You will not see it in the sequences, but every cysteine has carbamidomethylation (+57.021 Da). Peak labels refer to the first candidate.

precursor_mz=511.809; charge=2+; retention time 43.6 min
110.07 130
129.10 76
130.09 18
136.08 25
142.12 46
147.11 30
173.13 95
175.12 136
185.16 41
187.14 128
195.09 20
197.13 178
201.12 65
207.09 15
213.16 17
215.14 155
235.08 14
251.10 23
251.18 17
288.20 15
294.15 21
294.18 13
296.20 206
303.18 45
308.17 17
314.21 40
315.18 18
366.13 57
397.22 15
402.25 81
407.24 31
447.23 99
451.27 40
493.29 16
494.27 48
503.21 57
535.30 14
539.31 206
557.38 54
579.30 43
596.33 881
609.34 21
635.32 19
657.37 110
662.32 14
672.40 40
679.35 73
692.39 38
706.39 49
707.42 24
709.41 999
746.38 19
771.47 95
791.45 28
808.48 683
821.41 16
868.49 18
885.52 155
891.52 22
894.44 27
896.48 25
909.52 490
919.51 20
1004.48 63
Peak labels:
m/z 175.12: y1
m/z 303.18: y2
m/z 402.25: y3
m/z 539.31: y4
m/z 596.33: y5
m/z 709.41: y6
m/z 808.48: y7
m/z 909.52: y8
m/z 215.14: b2
m/z 314.21: b3
m/z 579.30: y5-NH3
m/z 692.39: y6-NH3
m/z 791.45: y7-NH3
m/z 891.52: y8-H2O
m/z 197.13: b2-H2O
m/z 296.20: b3-H2O
m/z 187.14: a2
m/z 173.13: TV-CO internal
m/z 185.16: VL-CO internal
m/z 195.09: GH internal
m/z 201.12: TV internal
m/z 213.16: VL internal
m/z 308.17: LGH internal
m/z 407.24: VLGH internal
m/z 110.07: immonium H
Sequence: ITVLGHVQR
P(correct): 0.99
Other candidates: -
Formula: C45H79N15O12; Calculated mass: 1021.6033 Da; Intensity explained: 76%; Backbone bonds with an ion: 8 of 8; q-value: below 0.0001; From protein: 6-phosphofructokinase (g.34514, A0A1B6FBX2); Protein positions: 294-302; Precursor neutral mass: 1021.603 Da

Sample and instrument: Conditions of this sample: organism: Cuerna striata; material: spermatostyles (pooled from several males); extract: SDS-PAGE gel slice, in-gel tryptic digest; fraction: gel slice 2. The peptides result from digestion with trypsin. Spectra from Orbitrap Fusion Lumos.